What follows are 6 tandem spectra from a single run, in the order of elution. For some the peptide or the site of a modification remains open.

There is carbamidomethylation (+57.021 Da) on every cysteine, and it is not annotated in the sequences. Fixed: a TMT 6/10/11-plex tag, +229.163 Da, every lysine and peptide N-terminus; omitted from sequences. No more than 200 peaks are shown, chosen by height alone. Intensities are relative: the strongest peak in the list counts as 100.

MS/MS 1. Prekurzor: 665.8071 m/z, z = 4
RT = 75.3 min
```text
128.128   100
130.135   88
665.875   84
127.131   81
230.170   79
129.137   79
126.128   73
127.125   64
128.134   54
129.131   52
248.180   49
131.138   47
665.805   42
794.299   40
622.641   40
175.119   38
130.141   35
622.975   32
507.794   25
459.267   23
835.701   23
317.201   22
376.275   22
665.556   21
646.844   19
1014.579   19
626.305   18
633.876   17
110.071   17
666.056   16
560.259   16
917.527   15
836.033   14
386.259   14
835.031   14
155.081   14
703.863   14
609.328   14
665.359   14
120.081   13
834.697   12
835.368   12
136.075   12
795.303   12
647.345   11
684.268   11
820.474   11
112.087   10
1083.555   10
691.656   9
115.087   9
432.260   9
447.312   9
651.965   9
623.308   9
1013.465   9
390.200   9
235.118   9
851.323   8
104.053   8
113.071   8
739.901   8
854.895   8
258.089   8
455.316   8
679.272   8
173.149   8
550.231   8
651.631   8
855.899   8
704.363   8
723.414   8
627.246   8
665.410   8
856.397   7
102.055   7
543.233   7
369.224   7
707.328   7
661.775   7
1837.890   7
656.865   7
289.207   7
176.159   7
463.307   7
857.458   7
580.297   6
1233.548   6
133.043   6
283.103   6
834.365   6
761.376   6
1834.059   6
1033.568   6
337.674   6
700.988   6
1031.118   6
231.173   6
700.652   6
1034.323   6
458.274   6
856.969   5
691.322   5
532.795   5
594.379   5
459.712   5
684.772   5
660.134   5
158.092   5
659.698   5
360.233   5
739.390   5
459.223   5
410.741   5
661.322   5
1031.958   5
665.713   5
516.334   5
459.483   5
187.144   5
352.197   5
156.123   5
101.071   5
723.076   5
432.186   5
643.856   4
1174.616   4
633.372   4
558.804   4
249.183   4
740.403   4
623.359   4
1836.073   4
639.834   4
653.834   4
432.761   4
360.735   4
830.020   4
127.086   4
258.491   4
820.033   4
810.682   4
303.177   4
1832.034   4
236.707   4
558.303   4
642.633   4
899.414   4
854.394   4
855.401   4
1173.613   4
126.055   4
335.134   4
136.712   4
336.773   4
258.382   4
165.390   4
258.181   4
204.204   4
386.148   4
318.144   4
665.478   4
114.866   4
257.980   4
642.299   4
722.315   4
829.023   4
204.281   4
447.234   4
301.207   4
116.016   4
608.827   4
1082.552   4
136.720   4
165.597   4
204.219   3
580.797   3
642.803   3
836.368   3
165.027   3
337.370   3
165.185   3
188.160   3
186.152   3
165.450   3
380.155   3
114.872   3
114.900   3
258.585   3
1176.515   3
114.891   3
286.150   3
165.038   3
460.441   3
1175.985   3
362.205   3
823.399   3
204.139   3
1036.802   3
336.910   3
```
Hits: {"CCEDGMRDNPMKFPCQR selected as M+1": "confident"}
Mods: only the fixed ones | Chemical formula: C102[13C]8H177N31[15N]2O33S5 | Calculated mass: 2658.1999 Da | Share of listed intensity explained: 54% | Backbone bonds with an ion: 13 of 16 | Precursor neutral mass: 2659.199 Da (M+1 peak) | Residues the ladder does not order: M6-R7, P10-M11, P14-C15
What each peak is: 175.119 y1 +R; 303.177 y2 +Q; 560.259 y4 +PC; 707.328 y5 +F; 532.795 y6(2+) +K; 646.844 y8(2+) +PM; 703.863 y9(2+) +N; 761.376 y10(2+) +D; 622.641 y13(3+) +GMR; 390.200 b1 +C; 550.231 b2 +C; 679.272 b3 +E; 794.299 b4 +D; 851.323 b5 +G; 627.246 b8(2+) +MRD; 684.268 b9(2+) +N; 651.631 b12(3+) +PMK; 700.652 b13(3+) +F; 158.092 y1-NH3; 286.150 y2-NH3; 543.233 y4-NH3; 362.205 a1; 665.556 parent(4+); 386.148 internal-PCQ; 101.071 immonium Q; 102.055 immonium E; 104.053 immonium M; 112.087 immonium R-NH3; 120.081 immonium F; 133.043 immonium C(cam); 230.170 intact tag; 126.128 reporter; 127.125 reporter; 127.131 reporter; 128.128 reporter; 128.134 reporter; 129.131 reporter; 129.137 reporter; 130.135 reporter; 130.141 reporter; 131.138 reporter; 231.173 intact tag iso1; 622.975 y13(3+) iso1; 623.308 y13(3+) iso2; 647.345 y8(2+) iso1; 651.965 b12(3+) iso1; 665.805 parent(4+) iso1; 666.056 parent(4+) iso2; 684.772 b9(2+) iso1; 700.988 b13(3+) iso1; 704.363 y9(2+) iso1; 795.303 b4 iso1

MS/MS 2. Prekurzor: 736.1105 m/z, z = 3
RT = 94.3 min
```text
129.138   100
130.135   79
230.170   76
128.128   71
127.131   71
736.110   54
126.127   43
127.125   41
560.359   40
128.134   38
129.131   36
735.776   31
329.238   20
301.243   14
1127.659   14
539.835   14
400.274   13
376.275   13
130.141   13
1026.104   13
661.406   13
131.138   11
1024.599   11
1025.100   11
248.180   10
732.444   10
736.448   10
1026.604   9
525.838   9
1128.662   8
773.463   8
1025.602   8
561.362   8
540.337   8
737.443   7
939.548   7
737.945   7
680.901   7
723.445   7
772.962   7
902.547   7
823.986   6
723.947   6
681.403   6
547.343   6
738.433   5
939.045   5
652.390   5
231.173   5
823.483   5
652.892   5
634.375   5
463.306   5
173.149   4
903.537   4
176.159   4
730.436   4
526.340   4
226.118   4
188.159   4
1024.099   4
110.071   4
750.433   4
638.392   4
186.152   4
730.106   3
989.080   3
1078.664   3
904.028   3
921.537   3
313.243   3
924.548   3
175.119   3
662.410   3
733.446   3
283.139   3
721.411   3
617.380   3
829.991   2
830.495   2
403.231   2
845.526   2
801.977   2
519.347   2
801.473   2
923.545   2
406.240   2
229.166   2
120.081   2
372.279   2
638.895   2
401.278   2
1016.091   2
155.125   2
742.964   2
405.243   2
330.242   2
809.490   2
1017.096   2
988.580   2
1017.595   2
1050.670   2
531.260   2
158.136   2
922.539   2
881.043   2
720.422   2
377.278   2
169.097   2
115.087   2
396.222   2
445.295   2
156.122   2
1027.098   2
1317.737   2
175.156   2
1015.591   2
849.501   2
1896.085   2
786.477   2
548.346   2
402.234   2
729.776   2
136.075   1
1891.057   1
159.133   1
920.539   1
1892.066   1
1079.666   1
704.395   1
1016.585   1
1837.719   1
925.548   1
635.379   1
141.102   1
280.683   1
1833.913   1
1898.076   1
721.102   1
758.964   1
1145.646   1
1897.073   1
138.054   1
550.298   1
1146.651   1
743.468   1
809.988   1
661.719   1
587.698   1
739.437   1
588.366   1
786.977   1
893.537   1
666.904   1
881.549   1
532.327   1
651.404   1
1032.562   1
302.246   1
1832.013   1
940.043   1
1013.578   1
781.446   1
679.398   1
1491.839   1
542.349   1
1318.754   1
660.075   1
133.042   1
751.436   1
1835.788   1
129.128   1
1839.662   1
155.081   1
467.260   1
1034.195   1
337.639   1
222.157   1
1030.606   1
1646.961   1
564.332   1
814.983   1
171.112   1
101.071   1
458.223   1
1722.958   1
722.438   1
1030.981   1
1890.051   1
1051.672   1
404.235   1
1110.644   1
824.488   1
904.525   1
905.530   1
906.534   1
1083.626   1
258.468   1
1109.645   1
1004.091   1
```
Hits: {"VAFSSKPQGLATPSK selected as M+1": "confident"}
Mods: only the fixed ones | Chemical formula: C92[13C]12H172N21[15N]3O27 | Calculated mass: 2204.3137 Da | Share of listed intensity explained: 78% | Backbone bonds with an ion: 14 of 14 | Precursor neutral mass: 2205.310 Da (M+1 peak) | Residues the ladder does not order: none
What each peak is: 376.275 y1 +K; 463.306 y2 +S; 560.359 y3 +P; 280.683 y3(2+); 661.406 y4 +T; 732.444 y5 +A; 845.526 y6 +L; 902.547 y7 +G; 1030.606 y8 +Q; 1127.659 y9 +P; 564.332 y9(2+); 742.964 y10(2+) +K; 786.477 y11(2+) +S; 829.991 y12(2+) +S; 939.045 y14(2+) +AF; 329.238 b1 +V; 400.274 b2 +A; 547.343 b3 +F; 634.375 b4 +S; 721.411 b5 +S; 1078.664 b6 +K; 539.835 b6(2+); 588.366 b7(2+) +P; 652.390 b8(2+) +Q; 680.901 b9(2+) +G; 772.962 b11(2+) +LA; 823.483 b12(2+) +T; 445.295 y2-H2O; 542.349 y3-H2O; 1013.578 y8-NH3; 1109.645 y9-H2O; 301.243 a1; 372.279 a2; 519.347 a3; 1050.670 a6; 729.776 parent-H2O(3+); 730.106 parent-NH3(3+); 735.776 parent(3+); 171.112 internal-GL; 226.118 internal-PQ; 283.139 internal-PQG; 396.222 internal-PQGL; 467.260 internal-PQGLA; 532.327 internal-SSK; 679.398 internal-FSSK; 101.071 immonium Q; 120.081 immonium F; 230.170 intact tag; 126.127 reporter; 127.125 reporter; 127.131 reporter; 128.128 reporter; 128.134 reporter; 129.128 reporter; 129.131 reporter; 129.138 reporter; 130.135 reporter; 130.141 reporter; 131.138 reporter; 231.173 intact tag iso1; 302.246 a1 iso1; 330.242 b1 iso1; 377.278 y1 iso1; 401.278 b2 iso1; 540.337 b6(2+) iso1; 548.346 b3 iso1; 561.362 y3 iso1; 635.379 b4 iso1; 652.892 b8(2+) iso1; 662.410 y4 iso1; 681.403 b9(2+) iso1; 730.436 parent-NH3(3+) iso1; 733.446 y5 iso1; 736.110 parent(3+) iso1; 736.448 parent(3+) iso2; 743.468 y10(2+) iso1; 773.463 b11(2+) iso1; 786.977 y11(2+) iso1; 823.986 b12(2+) iso1; 824.488 b12(2+) iso2; 830.495 y12(2+) iso1; 939.548 y14(2+) iso1; 940.043 y14(2+) iso2; 1051.672 a6 iso1; 1079.666 b6 iso1; 1110.644 y9-H2O iso1; 1128.662 y9 iso1

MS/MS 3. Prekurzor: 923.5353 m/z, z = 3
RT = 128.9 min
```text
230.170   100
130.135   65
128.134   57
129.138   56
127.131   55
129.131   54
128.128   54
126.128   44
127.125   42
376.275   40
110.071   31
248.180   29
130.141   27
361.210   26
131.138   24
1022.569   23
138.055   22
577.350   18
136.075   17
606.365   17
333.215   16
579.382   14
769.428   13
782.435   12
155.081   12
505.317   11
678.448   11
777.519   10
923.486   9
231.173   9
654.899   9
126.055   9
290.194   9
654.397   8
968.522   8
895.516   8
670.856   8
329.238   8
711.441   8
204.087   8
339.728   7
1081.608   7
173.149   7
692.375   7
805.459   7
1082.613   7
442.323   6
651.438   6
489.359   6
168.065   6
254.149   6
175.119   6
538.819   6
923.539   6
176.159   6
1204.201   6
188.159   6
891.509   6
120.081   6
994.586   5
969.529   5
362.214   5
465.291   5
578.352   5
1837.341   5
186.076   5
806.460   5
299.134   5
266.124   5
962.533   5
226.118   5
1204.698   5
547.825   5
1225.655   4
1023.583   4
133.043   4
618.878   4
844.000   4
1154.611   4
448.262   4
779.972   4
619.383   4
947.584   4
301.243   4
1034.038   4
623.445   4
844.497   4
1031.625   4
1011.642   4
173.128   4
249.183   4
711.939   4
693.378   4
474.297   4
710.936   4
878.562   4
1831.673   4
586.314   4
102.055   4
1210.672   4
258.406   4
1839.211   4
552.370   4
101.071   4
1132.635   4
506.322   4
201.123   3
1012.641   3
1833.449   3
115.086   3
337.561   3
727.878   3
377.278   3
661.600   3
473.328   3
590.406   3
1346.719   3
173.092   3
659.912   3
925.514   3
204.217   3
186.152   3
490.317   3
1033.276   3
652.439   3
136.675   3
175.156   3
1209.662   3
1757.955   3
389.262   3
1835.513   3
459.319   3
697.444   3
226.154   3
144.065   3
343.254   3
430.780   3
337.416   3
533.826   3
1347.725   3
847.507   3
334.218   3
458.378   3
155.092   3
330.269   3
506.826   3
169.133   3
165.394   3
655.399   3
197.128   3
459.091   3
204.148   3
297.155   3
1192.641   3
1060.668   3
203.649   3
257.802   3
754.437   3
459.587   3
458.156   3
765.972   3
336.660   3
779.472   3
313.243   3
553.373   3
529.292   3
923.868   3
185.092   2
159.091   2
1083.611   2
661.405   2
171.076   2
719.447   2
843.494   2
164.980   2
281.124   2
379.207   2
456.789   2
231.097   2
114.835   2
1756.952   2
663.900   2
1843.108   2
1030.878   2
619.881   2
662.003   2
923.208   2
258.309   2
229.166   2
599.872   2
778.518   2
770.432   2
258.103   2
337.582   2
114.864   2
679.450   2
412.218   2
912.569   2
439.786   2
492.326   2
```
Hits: {"MPPKVPQAIHQLYLDSNK selected as M+2": "confident"}
Mods: only the fixed ones | Chemical formula: C118[13C]12H211N28[15N]3O32S | Calculated mass: 2765.5871 Da | Share of listed intensity explained: 59% | Backbone bonds with an ion: 14 of 17 | Precursor neutral mass: 2767.584 Da (M+2 peak) | Residues the ladder does not order: P2-K4, P6-Q7
What each peak is: 376.275 y1 +K; 490.317 y2 +N; 577.350 y3 +S; 692.375 y4 +D; 805.459 y5 +L; 968.522 y6 +Y; 1081.608 y7 +L; 1209.662 y8 +Q; 1346.719 y9 +H; 361.210 b1 +M; 912.569 b4 +PPK; 456.789 b4(2+); 1011.642 b5 +V; 618.878 b7(2+) +PQ; 654.397 b8(2+) +A; 710.936 b9(2+) +I; 779.472 b10(2+) +H; 843.494 b11(2+) +Q; 1192.641 y8-NH3; 333.215 a1; 297.155 internal-PQA; 379.207 internal-IHQ; 552.370 internal-PPK; 651.438 internal-PPKV; 101.071 immonium Q; 110.071 immonium H; 136.075 immonium Y; 230.170 intact tag; 126.128 reporter; 127.125 reporter; 127.131 reporter; 128.128 reporter; 128.134 reporter; 129.131 reporter; 129.138 reporter; 130.135 reporter; 130.141 reporter; 131.138 reporter; 231.173 intact tag iso1; 334.218 a1 iso1; 362.214 b1 iso1; 377.278 y1 iso1; 553.373 internal-PPK iso1; 578.352 y3 iso1; 619.383 b7(2+) iso1; 619.881 b7(2+) iso2; 652.439 internal-PPKV iso1; 654.899 b8(2+) iso1; 655.399 b8(2+) iso2; 693.378 y4 iso1; 711.441 b9(2+) iso1; 711.939 b9(2+) iso2; 779.972 b10(2+) iso1; 806.460 y5 iso1; 844.000 b11(2+) iso1; 844.497 b11(2+) iso2; 969.529 y6 iso1; 1012.641 b5 iso1; 1082.613 y7 iso1; 1083.611 y7 iso2; 1210.672 y8 iso1; 1347.725 y9 iso1

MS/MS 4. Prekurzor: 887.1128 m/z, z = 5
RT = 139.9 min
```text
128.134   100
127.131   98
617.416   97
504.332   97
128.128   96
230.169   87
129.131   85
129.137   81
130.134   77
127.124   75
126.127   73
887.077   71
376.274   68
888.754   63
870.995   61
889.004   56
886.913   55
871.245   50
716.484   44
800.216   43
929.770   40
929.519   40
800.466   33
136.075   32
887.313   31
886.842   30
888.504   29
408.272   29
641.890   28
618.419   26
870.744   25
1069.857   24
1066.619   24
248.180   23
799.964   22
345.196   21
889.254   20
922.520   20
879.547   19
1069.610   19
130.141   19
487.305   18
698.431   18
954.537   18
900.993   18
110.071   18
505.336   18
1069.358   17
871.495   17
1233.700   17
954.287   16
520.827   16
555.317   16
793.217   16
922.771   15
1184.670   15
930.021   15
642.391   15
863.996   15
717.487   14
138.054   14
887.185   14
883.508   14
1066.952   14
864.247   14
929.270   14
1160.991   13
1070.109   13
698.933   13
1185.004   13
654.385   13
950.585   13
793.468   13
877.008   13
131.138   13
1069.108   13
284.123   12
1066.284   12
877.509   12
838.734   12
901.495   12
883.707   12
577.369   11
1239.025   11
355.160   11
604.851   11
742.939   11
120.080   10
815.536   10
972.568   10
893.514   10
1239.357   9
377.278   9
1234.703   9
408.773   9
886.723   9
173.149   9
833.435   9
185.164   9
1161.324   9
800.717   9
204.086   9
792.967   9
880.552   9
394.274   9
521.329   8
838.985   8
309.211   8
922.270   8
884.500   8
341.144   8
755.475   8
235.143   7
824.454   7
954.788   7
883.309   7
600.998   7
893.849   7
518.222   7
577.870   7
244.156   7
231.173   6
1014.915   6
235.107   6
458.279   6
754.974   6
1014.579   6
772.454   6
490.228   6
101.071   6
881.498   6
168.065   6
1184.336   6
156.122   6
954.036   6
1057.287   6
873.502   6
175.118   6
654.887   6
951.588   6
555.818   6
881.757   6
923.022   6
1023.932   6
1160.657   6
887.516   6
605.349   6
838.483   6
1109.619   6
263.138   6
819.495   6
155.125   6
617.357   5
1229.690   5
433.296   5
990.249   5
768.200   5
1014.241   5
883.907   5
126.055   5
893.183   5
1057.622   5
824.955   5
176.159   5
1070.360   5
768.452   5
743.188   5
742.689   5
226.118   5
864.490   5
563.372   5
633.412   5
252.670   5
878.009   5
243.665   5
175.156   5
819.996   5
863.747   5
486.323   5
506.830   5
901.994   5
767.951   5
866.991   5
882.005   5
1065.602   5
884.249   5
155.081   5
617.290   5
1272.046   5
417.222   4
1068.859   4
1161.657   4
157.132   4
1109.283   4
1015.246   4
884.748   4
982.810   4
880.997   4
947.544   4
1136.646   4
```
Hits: {"DIKPQLELIEDEEKLKETQPGEAYVIQK selected as M+2": "fairly confident", "DIKPQLELIEDEEKLKETQ[Deamidated]PGEAYVIQK selected as M+1": "doubtful"}
Mods: only the fixed ones | Chemical formula: C186[13C]20H339N40[15N]5O60 | Calculated mass: 4428.5382 Da | Share of listed intensity explained: 53% | Backbone bonds with an ion: 19 of 27 | Precursor neutral mass: 4430.528 Da (M+2 peak) | Residues the ladder does not order: P4-Q5, E12-K14, L15-Q19, G21-E22
What each peak is under the best match: 376.274 y1 +K; 504.332 y2 +Q; 252.670 y2(2+); 617.416 y3 +I; 309.211 y3(2+); 716.484 y4 +V; 879.547 y5 +Y; 950.585 y6 +A; 1136.646 y8 +GE; 1233.700 y9 +P; 617.357 y9(2+); 893.183 y17(3+); 345.196 b1 +D; 458.279 b2 +I; 815.536 b3 +K; 408.272 b3(2+); 520.827 b5(2+) +PQ; 577.369 b6(2+) +L; 641.890 b7(2+) +E; 698.431 b8(2+) +L; 754.974 b9(2+) +I; 819.495 b10(2+) +E; 877.008 b11(2+) +D; 1184.670 b14(2+) +EEK; 1066.284 b19(3+); 1160.657 b22(3+) +PGE; 1184.336 b23(3+) +A; 486.323 y2-H2O; 487.305 y2-NH3; 244.156 y2-NH3(2+); 883.309 parent-NH3(5+); 284.123 internal-PGE; 355.160 internal-PGEA; 518.222 internal-PGEAY; 617.290 internal-PGEAYV; 101.071 immonium Q; 136.075 immonium Y; 230.169 intact tag; 126.127 reporter; 127.124 reporter; 127.131 reporter; 128.128 reporter; 128.134 reporter; 129.131 reporter; 129.137 reporter; 130.134 reporter; 130.141 reporter; 131.138 reporter; 231.173 intact tag iso1; 377.278 y1 iso1; 408.773 b3(2+) iso1; 505.336 y2 iso1; 521.329 b5(2+) iso1; 577.870 b6(2+) iso1; 618.419 y3 iso1; 642.391 b7(2+) iso1; 698.933 b8(2+) iso1; 717.487 y4 iso1; 755.475 b9(2+) iso1; 819.996 b10(2+) iso1; 877.509 b11(2+) iso1; 878.009 b11(2+) iso2; 880.552 y5 iso1; 883.508 parent-NH3(5+) iso1; 883.707 parent-NH3(5+) iso2; 883.907 parent-NH3(5+) iso3; 893.514 y17(3+) iso1; 893.849 y17(3+) iso2; 951.588 y6 iso1; 1066.619 b19(3+) iso1; 1066.952 b19(3+) iso2; 1160.991 b22(3+) iso1; 1161.324 b22(3+) iso2; 1161.657 b22(3+) iso3; 1234.703 y9 iso1

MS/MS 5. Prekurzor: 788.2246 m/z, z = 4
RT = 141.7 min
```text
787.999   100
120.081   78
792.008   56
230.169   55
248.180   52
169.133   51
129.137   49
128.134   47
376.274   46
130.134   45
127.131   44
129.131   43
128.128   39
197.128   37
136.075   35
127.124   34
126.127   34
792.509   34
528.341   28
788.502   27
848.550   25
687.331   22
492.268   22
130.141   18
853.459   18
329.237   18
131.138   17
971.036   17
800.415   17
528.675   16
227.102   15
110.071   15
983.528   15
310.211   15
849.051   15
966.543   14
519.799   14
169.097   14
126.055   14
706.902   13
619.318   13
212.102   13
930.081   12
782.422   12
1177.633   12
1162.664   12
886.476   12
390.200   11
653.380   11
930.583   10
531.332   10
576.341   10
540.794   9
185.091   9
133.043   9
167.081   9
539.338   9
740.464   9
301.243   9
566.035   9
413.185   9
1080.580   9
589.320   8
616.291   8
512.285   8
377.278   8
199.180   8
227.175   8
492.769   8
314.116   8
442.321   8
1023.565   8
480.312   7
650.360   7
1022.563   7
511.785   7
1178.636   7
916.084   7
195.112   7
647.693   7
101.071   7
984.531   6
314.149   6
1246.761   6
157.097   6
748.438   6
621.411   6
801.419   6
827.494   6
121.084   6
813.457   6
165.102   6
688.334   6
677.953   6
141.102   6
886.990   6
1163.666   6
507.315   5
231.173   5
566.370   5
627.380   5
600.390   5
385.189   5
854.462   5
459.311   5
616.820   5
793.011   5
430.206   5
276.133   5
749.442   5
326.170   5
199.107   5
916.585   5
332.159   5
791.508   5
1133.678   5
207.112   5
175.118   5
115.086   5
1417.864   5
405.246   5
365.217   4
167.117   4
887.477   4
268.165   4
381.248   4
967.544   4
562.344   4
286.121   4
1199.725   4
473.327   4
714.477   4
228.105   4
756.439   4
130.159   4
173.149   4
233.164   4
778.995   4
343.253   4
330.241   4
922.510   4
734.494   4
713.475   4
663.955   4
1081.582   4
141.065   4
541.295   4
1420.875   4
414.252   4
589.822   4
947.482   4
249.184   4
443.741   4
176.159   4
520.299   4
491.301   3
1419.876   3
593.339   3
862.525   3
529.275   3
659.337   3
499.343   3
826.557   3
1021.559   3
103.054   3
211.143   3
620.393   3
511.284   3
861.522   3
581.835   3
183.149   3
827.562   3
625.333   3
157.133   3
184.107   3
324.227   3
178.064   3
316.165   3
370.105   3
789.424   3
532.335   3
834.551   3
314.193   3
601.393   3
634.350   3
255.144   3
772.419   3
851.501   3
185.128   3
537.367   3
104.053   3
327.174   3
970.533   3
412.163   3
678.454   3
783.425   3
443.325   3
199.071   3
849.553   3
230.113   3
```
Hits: {"KEKPAILDLYIPPPPAVPYSPR selected as M+1": "confident"}
Mods: only the fixed ones | Chemical formula: C142[13C]12H245N30[15N]3O36 | Calculated mass: 3147.8669 Da | Share of listed intensity explained: 41% | Backbone bonds with an ion: 13 of 21 | Precursor neutral mass: 3148.869 Da (M+1 peak) | Residues the ladder does not order: K1-K3, P4-A5, P15-V17, P18-P21
What each peak is: 175.118 y1 +R; 619.318 y5; 886.476 y8 +PAV; 443.741 y8(2+); 983.528 y9 +P; 492.268 y9(2+); 1080.580 y10 +P; 540.794 y10(2+); 1177.633 y11 +P; 589.320 y11(2+); 537.367 b3(2+) +KEK; 621.411 b5(2+) +PA; 677.953 b6(2+) +I; 734.494 b7(2+) +L; 792.008 b8(2+) +D; 528.341 b8(3+); 848.550 b9(2+) +L; 566.035 b9(3+); 930.081 b10(2+) +Y; 620.393 b10(3+); 255.144 y2-NH3; 268.165 internal-PAV; 365.217 internal-PPAV; 405.246 internal-IPPP; 625.333 internal-PPAVPY; 136.075 immonium Y; 230.169 intact tag; 126.127 reporter; 127.124 reporter; 127.131 reporter; 128.128 reporter; 128.134 reporter; 129.131 reporter; 129.137 reporter; 130.134 reporter; 130.141 reporter; 131.138 reporter; 231.173 intact tag iso1; 492.769 y9(2+) iso1; 528.675 b8(3+) iso1; 541.295 y10(2+) iso1; 566.370 b9(3+) iso1; 589.822 y11(2+) iso1; 678.454 b6(2+) iso1; 792.509 b8(2+) iso1; 793.011 b8(2+) iso2; 849.051 b9(2+) iso1; 849.553 b9(2+) iso2; 887.477 y8 iso1; 930.583 b10(2+) iso1; 984.531 y9 iso1; 1081.582 y10 iso1; 1178.636 y11 iso1

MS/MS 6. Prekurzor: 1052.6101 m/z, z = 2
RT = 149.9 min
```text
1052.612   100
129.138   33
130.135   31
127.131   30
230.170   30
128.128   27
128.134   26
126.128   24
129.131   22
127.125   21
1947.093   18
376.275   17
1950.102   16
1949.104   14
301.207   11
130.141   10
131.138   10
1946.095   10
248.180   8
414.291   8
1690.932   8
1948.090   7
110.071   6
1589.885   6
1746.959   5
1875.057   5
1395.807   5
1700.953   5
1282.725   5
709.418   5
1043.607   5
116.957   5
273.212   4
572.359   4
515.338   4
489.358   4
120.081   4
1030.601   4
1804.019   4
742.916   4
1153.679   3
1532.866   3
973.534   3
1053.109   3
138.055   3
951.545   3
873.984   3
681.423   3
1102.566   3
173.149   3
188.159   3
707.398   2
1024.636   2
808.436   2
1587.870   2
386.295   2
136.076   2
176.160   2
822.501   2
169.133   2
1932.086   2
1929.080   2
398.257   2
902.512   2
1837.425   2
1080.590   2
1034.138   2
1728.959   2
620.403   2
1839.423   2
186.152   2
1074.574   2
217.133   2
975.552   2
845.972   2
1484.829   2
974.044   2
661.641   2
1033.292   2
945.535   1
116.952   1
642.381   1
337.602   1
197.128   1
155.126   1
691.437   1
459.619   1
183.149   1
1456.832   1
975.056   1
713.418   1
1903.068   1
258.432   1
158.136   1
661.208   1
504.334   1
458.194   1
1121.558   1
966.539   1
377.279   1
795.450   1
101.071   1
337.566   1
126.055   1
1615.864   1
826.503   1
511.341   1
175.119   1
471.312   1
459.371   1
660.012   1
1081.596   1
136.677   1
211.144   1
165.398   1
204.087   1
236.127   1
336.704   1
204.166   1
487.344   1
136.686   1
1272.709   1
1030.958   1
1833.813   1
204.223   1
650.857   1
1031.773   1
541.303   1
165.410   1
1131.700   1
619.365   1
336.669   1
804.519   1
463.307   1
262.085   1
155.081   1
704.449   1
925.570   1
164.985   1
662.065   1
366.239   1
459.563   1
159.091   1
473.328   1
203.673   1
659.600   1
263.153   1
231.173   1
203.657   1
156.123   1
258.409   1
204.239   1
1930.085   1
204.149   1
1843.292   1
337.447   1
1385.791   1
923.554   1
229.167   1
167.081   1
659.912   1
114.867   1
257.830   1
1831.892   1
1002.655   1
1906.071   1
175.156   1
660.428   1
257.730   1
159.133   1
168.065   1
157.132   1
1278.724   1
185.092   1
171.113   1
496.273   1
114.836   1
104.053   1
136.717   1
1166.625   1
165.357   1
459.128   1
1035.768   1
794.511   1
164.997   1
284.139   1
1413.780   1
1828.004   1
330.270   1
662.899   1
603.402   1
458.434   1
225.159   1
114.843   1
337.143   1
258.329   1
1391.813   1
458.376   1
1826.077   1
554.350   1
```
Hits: no reliable match
Precursor neutral mass: 2103.206 Da

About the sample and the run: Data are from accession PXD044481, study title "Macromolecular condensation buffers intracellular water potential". Biological source: Mus musculus. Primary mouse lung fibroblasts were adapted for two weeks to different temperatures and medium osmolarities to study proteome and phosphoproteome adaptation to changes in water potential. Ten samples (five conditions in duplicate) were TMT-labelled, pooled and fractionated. Sample conditions: material: primary lung fibroblasts; tmt channels: control, hypoosmotic, hyperosmotic, low temperature, high temperature (duplicates) mixed in one run. Cleaved with trypsin. Recorded with HCD fragmentation (instrument: Q Exactive).